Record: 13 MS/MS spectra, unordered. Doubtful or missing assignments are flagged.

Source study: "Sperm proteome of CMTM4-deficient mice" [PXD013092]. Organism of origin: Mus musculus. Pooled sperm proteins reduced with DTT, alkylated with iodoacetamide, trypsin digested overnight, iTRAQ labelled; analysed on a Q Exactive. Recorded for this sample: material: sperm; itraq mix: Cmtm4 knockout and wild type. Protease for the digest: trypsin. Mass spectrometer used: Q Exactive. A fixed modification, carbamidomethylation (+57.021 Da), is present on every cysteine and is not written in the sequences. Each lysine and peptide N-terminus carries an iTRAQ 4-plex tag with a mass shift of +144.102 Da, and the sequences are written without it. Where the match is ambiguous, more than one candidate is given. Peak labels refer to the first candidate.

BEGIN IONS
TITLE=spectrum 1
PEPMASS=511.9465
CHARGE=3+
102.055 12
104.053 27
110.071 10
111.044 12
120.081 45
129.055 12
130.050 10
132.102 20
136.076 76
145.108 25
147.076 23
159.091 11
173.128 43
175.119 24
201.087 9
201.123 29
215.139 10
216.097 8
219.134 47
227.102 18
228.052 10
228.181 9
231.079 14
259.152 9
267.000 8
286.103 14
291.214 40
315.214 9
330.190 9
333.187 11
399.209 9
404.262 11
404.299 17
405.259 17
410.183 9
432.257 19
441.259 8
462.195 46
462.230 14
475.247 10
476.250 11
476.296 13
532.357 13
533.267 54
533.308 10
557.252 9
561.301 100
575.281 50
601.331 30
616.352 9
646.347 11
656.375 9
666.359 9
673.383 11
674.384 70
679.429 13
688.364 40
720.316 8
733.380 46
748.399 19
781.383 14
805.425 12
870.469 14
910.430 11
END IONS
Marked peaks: none
Proposed peptide: no reliable match
Precursor neutral mass: 1532.818 Da

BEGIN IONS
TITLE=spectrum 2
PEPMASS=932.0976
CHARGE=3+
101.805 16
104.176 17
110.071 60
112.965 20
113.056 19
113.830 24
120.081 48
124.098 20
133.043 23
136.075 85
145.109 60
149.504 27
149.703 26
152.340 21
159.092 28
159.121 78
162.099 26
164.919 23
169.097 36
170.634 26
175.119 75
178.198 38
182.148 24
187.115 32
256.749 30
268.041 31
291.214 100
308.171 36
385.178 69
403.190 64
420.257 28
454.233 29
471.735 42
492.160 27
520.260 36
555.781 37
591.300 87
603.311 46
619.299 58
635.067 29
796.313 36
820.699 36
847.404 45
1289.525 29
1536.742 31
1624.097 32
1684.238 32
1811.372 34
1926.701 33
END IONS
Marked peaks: none
Proposed peptide: unidentified
Precursor neutral mass: 2793.271 Da

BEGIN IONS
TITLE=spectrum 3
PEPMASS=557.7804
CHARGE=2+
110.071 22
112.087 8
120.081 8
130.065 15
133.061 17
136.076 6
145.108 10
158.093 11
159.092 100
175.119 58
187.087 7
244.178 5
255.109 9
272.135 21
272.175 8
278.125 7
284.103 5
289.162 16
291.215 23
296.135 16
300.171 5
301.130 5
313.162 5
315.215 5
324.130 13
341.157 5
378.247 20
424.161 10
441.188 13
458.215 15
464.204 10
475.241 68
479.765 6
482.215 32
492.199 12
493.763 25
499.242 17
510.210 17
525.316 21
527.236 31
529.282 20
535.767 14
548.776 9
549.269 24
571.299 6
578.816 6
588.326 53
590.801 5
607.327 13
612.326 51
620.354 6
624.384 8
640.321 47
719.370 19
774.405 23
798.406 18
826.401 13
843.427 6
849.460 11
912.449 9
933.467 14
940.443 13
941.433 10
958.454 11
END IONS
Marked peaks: none
Proposed peptide: unidentified
Precursor neutral mass: 1113.546 Da

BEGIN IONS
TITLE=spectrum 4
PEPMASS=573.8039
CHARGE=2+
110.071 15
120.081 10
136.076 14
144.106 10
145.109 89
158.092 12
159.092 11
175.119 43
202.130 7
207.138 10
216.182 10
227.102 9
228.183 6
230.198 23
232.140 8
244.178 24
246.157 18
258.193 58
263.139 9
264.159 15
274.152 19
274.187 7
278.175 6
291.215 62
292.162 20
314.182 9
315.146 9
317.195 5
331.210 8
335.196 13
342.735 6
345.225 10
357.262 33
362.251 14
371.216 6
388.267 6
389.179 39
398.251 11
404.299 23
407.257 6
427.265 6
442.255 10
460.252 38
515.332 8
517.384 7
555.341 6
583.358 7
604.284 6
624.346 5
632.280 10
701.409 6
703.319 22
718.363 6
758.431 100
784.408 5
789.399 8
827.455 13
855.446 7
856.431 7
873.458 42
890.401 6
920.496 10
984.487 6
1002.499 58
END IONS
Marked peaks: cleaved tag at 145.109; y1-NH3 at 158.092; y1 at 175.119; a1 at 216.182; b1 at 244.178; y2 at 274.187; y3-NH3 at 314.182; b2 at 331.210
Proposed peptide: VSQENNGVR (about even)
Precursor neutral mass: 1145.593 Da

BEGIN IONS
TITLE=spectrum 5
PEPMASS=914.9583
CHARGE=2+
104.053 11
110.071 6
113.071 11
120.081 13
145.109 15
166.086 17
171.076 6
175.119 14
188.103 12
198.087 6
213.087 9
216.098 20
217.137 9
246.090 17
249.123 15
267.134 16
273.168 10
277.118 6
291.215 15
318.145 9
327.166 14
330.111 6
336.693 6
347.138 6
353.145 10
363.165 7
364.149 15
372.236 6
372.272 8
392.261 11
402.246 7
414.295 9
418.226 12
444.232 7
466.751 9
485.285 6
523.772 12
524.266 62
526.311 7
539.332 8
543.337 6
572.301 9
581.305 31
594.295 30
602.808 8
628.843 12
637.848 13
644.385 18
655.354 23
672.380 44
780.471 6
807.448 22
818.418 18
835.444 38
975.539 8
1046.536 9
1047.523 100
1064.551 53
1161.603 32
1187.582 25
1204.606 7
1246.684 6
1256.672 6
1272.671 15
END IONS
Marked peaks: none
Proposed peptide: no peptide assigned
Precursor neutral mass: 1827.902 Da

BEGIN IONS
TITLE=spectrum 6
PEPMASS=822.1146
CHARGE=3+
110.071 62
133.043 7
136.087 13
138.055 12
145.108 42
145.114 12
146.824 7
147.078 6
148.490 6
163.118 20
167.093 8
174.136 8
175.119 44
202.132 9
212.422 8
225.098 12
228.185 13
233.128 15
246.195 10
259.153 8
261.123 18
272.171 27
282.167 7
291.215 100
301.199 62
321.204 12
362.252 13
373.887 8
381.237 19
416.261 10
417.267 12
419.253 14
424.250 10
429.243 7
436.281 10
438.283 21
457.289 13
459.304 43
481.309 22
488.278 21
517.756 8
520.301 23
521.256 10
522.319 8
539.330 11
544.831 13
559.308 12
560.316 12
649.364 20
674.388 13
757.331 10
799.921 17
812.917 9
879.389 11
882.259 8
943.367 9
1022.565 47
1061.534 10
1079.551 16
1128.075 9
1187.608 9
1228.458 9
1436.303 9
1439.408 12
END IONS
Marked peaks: none
Proposed peptide: no reliable match
Precursor neutral mass: 2463.322 Da

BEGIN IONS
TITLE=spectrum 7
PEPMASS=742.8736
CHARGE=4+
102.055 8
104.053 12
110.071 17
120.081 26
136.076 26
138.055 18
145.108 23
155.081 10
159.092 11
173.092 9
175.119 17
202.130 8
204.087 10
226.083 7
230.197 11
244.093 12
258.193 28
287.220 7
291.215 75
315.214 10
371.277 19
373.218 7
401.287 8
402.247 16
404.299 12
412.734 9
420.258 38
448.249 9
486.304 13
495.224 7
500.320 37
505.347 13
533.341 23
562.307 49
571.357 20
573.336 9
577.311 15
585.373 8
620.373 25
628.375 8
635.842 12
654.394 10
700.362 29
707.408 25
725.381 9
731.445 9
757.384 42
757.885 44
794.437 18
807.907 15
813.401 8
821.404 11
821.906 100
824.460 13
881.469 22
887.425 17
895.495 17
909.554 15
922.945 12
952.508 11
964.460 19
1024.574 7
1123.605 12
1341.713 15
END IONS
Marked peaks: none
Proposed peptide: no peptide assigned
Precursor neutral mass: 2967.465 Da

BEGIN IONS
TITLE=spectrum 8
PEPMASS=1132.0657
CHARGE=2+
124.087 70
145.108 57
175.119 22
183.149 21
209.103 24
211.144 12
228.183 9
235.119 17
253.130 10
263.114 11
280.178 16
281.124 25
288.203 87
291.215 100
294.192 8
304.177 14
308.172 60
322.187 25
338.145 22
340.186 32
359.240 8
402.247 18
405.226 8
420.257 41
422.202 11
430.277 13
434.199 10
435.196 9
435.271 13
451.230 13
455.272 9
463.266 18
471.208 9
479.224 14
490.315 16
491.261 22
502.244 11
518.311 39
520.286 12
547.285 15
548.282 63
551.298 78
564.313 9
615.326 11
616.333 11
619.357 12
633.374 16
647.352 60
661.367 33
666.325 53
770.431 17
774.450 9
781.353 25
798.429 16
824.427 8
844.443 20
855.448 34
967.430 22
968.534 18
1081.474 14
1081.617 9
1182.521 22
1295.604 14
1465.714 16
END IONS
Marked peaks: none
Proposed peptide: unidentified
Precursor neutral mass: 2262.117 Da

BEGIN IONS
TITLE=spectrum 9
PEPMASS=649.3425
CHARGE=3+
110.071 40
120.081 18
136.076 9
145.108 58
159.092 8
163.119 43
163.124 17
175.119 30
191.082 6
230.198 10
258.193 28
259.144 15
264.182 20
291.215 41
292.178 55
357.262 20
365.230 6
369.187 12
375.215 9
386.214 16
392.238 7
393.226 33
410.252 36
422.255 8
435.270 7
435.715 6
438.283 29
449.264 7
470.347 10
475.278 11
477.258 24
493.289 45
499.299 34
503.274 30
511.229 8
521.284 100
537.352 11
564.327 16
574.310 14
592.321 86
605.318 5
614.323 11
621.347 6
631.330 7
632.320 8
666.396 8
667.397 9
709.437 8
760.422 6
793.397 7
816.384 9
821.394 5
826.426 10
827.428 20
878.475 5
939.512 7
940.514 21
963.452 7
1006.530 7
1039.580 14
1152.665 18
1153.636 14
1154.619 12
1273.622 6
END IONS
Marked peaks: none
Proposed peptide: no reliable match
Precursor neutral mass: 1945.006 Da

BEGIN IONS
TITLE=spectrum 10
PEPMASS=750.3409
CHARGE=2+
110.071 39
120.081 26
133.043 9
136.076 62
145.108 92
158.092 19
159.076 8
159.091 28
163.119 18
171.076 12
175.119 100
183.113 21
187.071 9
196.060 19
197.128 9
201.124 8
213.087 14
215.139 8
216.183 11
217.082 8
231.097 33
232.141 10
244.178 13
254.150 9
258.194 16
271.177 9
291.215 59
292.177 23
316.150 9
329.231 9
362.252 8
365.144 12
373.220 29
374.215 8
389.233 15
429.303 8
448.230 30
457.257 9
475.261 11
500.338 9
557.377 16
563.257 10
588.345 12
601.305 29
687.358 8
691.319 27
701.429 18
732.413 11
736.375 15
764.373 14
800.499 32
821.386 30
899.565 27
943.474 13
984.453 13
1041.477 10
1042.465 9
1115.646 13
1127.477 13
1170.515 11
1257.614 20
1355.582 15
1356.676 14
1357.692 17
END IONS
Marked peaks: none
Proposed peptide: no reliable match
Precursor neutral mass: 1498.667 Da

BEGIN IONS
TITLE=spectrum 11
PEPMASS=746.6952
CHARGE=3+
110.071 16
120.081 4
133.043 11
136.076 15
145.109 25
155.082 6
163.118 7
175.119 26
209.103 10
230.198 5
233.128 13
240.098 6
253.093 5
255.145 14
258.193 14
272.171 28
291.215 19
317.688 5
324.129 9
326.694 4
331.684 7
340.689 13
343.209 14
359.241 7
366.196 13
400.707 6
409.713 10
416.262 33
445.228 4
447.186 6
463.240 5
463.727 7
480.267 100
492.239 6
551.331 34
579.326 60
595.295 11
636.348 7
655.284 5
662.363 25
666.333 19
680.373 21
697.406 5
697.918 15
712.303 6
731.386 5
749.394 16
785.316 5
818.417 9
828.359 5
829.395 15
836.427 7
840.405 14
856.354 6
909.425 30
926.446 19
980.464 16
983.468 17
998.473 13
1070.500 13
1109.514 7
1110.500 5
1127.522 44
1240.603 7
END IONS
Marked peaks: none
Proposed peptide: no confident match
Precursor neutral mass: 2237.064 Da

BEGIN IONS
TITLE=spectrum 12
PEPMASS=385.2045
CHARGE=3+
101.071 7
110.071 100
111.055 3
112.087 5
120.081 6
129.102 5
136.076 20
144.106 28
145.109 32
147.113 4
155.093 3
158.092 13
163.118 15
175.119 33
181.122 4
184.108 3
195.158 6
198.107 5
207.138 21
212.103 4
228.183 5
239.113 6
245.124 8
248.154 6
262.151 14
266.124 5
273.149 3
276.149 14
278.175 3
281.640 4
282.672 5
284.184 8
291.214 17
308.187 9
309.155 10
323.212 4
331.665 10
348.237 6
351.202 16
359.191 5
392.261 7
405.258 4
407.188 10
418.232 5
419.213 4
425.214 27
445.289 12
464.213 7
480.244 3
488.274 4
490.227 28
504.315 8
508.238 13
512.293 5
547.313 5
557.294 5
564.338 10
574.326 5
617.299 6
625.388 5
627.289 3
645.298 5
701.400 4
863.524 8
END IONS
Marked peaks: H immonium at 110.071; R-NH3 immonium at 112.087; F immonium at 120.081; Y immonium at 136.076; cleaved tag at 145.109; y1-NH3 at 158.092; y1 at 175.119; y2-NH3 at 245.124; y2 at 262.151; y4^2 at 281.640; y3 at 425.214; b3-NH3 at 488.274; b4-H2O at 574.326
Proposed peptide: RFGSHYSR (more likely than not)
Precursor neutral mass: 1152.592 Da

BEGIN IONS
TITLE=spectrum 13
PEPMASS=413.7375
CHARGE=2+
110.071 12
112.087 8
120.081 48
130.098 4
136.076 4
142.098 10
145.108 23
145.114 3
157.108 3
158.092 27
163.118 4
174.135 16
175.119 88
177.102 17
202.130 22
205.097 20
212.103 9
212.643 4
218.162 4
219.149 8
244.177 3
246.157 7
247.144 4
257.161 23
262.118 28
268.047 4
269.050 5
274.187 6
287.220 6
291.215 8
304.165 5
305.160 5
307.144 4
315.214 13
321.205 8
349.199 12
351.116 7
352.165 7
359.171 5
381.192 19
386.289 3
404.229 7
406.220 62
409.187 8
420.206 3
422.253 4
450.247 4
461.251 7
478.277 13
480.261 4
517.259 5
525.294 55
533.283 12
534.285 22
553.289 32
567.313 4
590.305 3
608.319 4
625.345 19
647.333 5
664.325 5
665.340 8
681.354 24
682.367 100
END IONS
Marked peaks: none
Proposed peptide: unassigned
Precursor neutral mass: 825.460 Da